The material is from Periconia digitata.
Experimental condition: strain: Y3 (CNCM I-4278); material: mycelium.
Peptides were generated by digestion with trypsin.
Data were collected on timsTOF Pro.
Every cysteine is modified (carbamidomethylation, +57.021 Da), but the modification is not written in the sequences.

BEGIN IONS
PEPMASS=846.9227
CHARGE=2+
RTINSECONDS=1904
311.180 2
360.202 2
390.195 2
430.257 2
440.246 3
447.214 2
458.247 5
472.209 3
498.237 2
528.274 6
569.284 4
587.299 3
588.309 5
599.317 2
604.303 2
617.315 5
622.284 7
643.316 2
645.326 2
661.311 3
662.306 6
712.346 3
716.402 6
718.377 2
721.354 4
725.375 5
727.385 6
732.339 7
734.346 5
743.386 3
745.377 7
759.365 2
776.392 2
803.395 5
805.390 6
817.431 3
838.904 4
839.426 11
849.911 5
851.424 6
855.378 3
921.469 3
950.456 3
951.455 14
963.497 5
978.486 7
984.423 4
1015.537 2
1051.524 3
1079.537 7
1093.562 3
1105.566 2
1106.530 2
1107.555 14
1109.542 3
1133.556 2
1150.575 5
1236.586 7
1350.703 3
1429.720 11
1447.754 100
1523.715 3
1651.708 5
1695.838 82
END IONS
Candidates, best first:
- GLTSVEGVFAAGDVQDK (prob. 90%)
Error: -3.4 ppm
From protein: Thioredoxin reductase (PDIGIT_LOCUS5199, A0A9W4XKS2)
Neutral mass: 1691.831 Da
Order not fixed by the main ion series: G1-E6, G7-V8, D13-V14, Q15-K17
What each peak is:
y3 390.20
y5 604.30
y6 661.31
y7 732.34
y8 803.40
y9 950.46
y11 1106.53
b6 587.30
b8 743.39
y6-H2O 643.32
b5-H2O 440.25
b6-H2O 569.28
b8-H2O 725.38